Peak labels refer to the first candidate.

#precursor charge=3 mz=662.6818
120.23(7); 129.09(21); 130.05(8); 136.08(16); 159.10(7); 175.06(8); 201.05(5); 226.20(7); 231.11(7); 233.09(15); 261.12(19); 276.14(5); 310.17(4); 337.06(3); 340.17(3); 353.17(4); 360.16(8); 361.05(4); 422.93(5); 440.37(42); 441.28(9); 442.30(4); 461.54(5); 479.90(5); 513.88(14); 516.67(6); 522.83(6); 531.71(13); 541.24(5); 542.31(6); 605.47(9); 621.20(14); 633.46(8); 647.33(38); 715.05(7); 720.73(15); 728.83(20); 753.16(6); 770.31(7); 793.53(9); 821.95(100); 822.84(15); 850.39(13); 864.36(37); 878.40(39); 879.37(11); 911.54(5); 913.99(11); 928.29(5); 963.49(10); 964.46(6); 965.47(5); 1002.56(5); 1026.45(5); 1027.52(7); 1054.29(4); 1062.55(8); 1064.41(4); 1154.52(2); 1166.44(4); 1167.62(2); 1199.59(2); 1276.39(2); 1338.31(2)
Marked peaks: {"231.11": "y2", "541.24": "b4", "911.54": "b8", "1026.45": "b9", "513.88": "b9++", "542.31": "b10++", "647.33": "b12++", "728.83": "b13++", "793.53": "b14++", "821.95": "b15++", "878.40": "b16++", "850.39": "y16-NH3++ or y16-H2O++", "136.08": "Y immonium"}
Call: LRRDSPEGDGPIYEGLVL (99%)
Modifications: none | Chemical formula: C87H140N24O29 | Monoisotopic mass: 1985.0218 Da | Precursor error: +0.9 ppm | Explained intensity: 39% | Bonds covered: 9 of 17 | Source protein: Vacuolar protein sorting-associated protein 35 (vps35.S, Q5FWV1) | Position in protein: 779-796 | Taxon: Xenopus laevis | Precursor neutral mass: 1985.024 Da

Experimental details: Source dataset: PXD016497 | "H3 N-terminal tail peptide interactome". In terms of species, the sample is from Xenopus laevis. The sample: material: egg extract; extract: biotinylated H3.3 N-terminal tail peptide pull-down, streptavidin beads. Enzymatic digestion was performed using trypsin. MS instrument: Orbitrap Fusion | fragmentation: HCD. The fragment scans are low resolution (about ±0.5 m/z).